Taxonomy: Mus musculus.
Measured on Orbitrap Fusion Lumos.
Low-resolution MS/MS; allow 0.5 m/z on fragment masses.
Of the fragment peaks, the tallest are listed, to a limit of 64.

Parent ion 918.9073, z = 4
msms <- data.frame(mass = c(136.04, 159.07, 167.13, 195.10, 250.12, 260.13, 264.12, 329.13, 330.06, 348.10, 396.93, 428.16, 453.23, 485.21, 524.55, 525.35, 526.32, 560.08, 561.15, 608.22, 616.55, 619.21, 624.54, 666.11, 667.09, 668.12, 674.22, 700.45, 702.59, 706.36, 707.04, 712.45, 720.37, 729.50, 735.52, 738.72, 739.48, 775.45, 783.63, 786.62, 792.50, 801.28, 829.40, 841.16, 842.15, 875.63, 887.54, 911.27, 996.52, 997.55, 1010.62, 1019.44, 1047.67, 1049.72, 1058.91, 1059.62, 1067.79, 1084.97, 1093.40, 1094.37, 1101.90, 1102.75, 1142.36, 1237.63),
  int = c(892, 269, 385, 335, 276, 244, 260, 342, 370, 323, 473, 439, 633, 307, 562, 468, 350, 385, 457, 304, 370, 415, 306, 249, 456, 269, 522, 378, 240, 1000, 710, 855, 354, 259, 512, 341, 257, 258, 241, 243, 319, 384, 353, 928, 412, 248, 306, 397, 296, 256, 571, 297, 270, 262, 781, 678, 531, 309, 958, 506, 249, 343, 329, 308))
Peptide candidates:
1) T[Phospho]PS[Phospho]PPEEPS[Phospho]PLPSPTAS[Phospho]PNHTLAPASPAPVRPR: very low, 30%
2) T[Phospho]PS[Phospho]PPEEPSPLPS[Phospho]PTAS[Phospho]PNHTLAPASPAPVRPR: very low, 25%
3) T[Phospho]PSPPEEPS[Phospho]PLPS[Phospho]PTAS[Phospho]PNHTLAPASPAPVRPR: very low, 20%
4) TPS[Phospho]PPEEPS[Phospho]PLPS[Phospho]PTAS[Phospho]PNHTLAPASPAPVRPR: very low, 15%
Too few site-determining ions to place the modification firmly.
Measured neutral mass: 3671.600 Da
Annotated peaks (best match): y16^2 (841.16), y20^2 (1058.91), y19^2 (1010.62), y19^3 (674.22), y7^2 (396.93), y16^3 (561.15), y13^2 (667.09), y3 (428.16), y21^2 or b19^2 (1102.75), y7 (792.50), y5 (624.54), b18-H3PO4^2 (996.52), y10 (1047.67), y4^2 (264.12), y7-NH3 (775.45), y17-H3PO4^2 (875.63)